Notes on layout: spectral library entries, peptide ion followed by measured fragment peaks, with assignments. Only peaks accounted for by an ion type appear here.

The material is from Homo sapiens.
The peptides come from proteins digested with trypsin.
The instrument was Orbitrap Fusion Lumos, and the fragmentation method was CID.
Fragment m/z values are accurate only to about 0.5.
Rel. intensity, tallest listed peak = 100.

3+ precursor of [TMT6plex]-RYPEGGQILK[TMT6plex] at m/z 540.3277
376.33, 56 "y(1)" / 386.32, 6 "b(1)" / 388.33, 36 "b(4)^2" / 416.71, 7 "b(5)^2" / 445.35, 12 "b(6)^2"
489.46, 100 "y(2)" / 490.46, 12 "y(2) isotope" / 531.40, 15 "b(2)-H2O" / 534.66, 44 "precursor-H2O^3" / 565.87, 37 "b(8)^2"
602.53, 39 "y(3)" / 622.44, 28 "b(9)^2" / 713.52, 4 "y(4)-NH3" / 758.47, 16 "b(4)-NH3" / 775.49, 4 "b(4)"
787.54, 4 "y(5)" / 844.61, 19 "y(6)" / 872.55, 4 "b(6)-NH3" / 889.54, 5 "b(6)" / 1000.60, 12 "b(7)-NH3"
1017.61, 11 "b(7)" / 1070.67, 5 "y(8)"
Posterior probability: 0.99